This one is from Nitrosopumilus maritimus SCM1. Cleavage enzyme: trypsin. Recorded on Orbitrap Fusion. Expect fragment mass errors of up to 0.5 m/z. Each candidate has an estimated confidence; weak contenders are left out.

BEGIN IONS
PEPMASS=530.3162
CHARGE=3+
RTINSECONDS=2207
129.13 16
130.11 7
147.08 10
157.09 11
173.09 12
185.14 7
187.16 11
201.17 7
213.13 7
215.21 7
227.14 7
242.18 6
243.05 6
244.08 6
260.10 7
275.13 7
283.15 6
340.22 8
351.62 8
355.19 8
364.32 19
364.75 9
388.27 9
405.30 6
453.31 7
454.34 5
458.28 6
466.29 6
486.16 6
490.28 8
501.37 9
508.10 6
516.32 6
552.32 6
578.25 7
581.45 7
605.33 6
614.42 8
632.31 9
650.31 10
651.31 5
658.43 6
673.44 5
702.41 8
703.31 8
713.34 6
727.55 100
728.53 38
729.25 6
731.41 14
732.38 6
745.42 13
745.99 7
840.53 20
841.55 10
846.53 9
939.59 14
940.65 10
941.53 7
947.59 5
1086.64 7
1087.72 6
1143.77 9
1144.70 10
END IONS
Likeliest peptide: VGSTTGFVIPELLKK (confidence 99%)
Precursor error: +2.0 ppm; Matched intensity: 56%; Protein match: Triosephosphate isomerase (tpiA, A9A2D5); Position in protein: 64-78; Protein's organism: Nitrosopumilus maritimus; Measured neutral mass: 1587.927 Da
Fragment assignments: y1 +K (147.08); y2 +K (275.13); y3 +L (388.27); y4 +L (501.37); y6 +PE (727.55); y6++ (364.32); y7 +I (840.53); y8 +V (939.59); y9 +F (1086.64); y10 +G (1143.77); y12++ +TT (673.44); y14++ +GS (745.42); b2 +VG (157.09); b4++ +ST (173.09); b7 +TGF (650.31); b7-H2O (632.31); b8-H2O (731.41); a2 or y1-H2O (129.13); b7 iso1 (651.31); y6 iso1 (728.53); b8-H2O iso1 (732.38); y7 iso1 (841.55); y8 iso1 (940.65)